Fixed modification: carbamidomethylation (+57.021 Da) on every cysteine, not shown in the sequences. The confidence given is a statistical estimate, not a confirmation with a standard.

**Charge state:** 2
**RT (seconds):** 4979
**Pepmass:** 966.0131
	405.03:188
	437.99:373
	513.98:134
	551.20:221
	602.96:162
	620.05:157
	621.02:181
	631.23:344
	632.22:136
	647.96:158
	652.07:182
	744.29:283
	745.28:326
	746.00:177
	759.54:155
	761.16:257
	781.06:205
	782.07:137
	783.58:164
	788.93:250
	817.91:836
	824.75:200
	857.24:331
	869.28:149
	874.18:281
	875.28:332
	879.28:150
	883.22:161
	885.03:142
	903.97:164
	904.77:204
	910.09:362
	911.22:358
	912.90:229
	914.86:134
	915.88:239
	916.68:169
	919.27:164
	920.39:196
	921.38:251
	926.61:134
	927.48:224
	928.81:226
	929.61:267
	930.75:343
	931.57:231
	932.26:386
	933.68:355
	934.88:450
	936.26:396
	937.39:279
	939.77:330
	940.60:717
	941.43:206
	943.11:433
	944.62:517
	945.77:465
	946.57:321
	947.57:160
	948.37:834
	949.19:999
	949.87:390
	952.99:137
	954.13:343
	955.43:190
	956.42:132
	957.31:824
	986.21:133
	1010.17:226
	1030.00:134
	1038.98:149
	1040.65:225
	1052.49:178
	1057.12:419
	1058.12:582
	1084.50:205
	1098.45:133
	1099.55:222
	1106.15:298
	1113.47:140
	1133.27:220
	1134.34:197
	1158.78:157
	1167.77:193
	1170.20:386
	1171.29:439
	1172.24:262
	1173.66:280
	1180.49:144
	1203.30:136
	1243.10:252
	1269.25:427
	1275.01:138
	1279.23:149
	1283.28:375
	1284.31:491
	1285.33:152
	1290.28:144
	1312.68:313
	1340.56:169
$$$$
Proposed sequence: QYLSGVILFEETLYQK - very strong, 98%
Elemental formula: C91H139N19O27 | Theoretical neutral mass: 1930.0088 Da | Mass error: +1.5 ppm | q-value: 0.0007 | Measured neutral mass: 1930.012 Da
Peak identities:
* 405.03 = b3
* 437.99 = y3
* 620.05 = a6
* 647.96 = b6
* 652.07 = y5
* 761.16 = b7
* 781.06 = y6
* 874.18 = b8
* 910.09 = y7
* 1057.12 = y8
* 1133.27 = b10-NH3
* 1134.34 = b10-NH3 isotope
* 1170.20 = y9
* 1279.23 = b11
* 1283.28 = y10

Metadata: Enzymatic digestion was performed using trypsin. The method of fragmentation was CID. Fragment masses are of low resolution, good to about 0.5 m/z.